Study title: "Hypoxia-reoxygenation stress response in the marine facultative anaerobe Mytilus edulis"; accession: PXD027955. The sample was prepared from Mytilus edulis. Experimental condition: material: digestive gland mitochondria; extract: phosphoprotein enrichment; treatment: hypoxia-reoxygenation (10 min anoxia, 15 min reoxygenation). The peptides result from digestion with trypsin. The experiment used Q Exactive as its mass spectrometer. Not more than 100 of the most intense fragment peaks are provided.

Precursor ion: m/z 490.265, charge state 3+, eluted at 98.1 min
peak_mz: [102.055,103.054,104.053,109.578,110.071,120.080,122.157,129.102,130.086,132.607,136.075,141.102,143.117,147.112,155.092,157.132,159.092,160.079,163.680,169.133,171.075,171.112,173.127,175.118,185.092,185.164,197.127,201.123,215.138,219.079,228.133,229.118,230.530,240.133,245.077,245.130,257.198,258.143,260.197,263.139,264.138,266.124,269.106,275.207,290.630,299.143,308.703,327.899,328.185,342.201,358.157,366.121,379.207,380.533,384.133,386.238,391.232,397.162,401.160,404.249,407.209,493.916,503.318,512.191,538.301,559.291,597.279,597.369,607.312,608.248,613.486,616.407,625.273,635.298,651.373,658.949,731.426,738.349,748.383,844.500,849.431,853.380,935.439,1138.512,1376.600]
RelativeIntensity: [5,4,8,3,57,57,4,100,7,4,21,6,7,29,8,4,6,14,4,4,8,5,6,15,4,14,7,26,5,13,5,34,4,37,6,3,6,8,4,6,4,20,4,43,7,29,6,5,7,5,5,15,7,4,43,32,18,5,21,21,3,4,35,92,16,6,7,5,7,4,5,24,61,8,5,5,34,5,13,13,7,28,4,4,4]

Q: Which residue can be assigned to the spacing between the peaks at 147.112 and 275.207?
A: A gap of 128.095 fits lysine (K), residue mass 128.095.

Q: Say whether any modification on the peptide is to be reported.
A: No reportable modification.

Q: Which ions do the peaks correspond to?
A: 147.112 is y_1; 275.207 is y_2; 404.249 is y_3; 503.318 is y_4; 616.407 is y_5; 308.703 is y_5^2; 731.426 is y_6; 384.133 is b_3; 512.191 is b_4; 625.273 is b_5; 738.349 is b_6; 853.380 is b_7; 129.102 is y_1-H2O; 130.086 is y_1-NH3; 257.198 is y_2-H2O; 386.238 is y_3-H2O; 366.121 is b_3-H2O; 608.248 is b_5-NH3; 219.079 is a_2; 597.279 is a_5; 201.123 is LD-CO internal; 229.118 is LD internal; 240.133 is EK-H2O internal; 258.143 is EK internal; 266.124 is HQ internal; 269.106 is MH internal; 328.185 is DLV internal; 342.201 is ILD internal; 379.207 is HQI internal; 397.162 is MHQ internal; 102.055 is imm. E; 104.053 is imm. M; 110.071 is imm. H

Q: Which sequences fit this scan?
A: DMHQILDLVEKK 99%

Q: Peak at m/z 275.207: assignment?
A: Ion y_2 is the peak at m/z 275.207: the last 2 residues (KK), charge 1+.

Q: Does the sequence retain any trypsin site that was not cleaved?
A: 1 missed, following K11.

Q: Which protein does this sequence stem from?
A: Tryptophan--tRNA ligase, cytoplasmic (MEDL_12931, A0A8S3QR93), residues 454 to 465; number of other genes with the same peptide: 3.